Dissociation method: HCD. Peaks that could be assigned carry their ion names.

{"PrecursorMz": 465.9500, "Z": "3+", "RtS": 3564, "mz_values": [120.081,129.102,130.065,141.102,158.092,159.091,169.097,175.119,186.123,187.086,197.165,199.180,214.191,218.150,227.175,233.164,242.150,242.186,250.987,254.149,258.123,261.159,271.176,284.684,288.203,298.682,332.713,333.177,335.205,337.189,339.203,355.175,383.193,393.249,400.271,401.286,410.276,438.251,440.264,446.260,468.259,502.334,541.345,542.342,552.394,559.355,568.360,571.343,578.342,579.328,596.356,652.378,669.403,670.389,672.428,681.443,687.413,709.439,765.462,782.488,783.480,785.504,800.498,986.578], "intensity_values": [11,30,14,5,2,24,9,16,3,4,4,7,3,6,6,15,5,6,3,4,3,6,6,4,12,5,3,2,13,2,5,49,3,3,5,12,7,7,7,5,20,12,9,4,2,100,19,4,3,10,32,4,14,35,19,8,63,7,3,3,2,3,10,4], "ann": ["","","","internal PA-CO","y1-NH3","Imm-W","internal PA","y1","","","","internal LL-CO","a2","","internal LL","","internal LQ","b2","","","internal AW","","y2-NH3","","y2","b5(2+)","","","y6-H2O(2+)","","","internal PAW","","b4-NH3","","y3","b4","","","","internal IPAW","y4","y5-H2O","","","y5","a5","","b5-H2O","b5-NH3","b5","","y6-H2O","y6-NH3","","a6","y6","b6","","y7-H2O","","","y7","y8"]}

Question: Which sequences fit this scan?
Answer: KIPAWLQGTLLR (prob. 90%)